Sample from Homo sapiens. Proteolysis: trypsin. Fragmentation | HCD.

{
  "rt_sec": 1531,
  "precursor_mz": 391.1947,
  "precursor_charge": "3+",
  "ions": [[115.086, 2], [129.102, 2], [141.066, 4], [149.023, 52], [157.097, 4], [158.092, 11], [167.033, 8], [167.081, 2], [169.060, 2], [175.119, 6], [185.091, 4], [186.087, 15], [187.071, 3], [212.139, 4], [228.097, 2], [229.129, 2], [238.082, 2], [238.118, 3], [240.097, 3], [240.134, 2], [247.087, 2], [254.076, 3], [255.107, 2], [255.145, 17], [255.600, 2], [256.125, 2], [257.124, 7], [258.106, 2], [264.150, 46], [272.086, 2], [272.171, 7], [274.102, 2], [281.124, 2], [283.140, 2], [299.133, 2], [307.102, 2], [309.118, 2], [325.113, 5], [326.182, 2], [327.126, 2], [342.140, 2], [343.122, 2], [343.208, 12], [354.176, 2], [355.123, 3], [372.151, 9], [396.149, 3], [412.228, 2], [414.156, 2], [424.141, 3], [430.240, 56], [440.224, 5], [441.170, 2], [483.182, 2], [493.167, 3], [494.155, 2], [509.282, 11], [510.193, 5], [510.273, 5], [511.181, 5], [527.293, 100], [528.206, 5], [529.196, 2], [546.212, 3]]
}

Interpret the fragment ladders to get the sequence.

The precursor at m/z 391.1947, charge 3+, has a neutral mass of 1170.562 Da.

y ladder from the C-terminus, baseline water + proton = 19.018:
y1 175.119: +156.101 = R
y2 272.171: +97.052 = P
y3 343.208: +71.037 = A
y4 430.240: +87.032 = S
y5 527.293: +97.053 = P
Whole peptide (MH+) minus the last y ion: 644.28 = unidentified residues

b series read N-terminus first; origin at a proton (1.007):
b2 186.087: +185.080 = a gap (could be A + N, or G + Q, in either order)
b3 257.124: +71.037 = A
b4 372.151: +115.027 = D
b6 546.212: +174.061 = a gap consistent with S + S

Joining the ladders at b 546.212 and y 527.293: 99.07 = V

What the steps support is (185.080 Da)AD(174.061 Da)VPSAPR; they leave the rest open.

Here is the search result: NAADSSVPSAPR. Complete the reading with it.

Gap 185.080 -> NA (185.080)
Gap 174.061 -> SS (174.064)
Its calculated mass is 1170.563 Da, and the precursor gives 1170.562.

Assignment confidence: 99%
Assigned peaks:
175.119  y1
272.171  y2
343.208  y3
430.240  y4
527.293  y5
264.150  y5++
186.087  b2
257.124  b3
372.151  b4
546.212  b6
255.145  y2-NH3
326.182  y3-NH3
412.228  y4-H2O
509.282  y5-H2O
169.060  b2-NH3
240.097  b3-NH3
355.123  b4-NH3
441.170  b5-H2O
528.206  b6-H2O
158.092  a2
229.129  a3
157.097  int. PS-CO
167.081  int. PS-H2O
185.091  int. PS
187.071  int. AD
258.106  int. AAD
274.102  int. ADS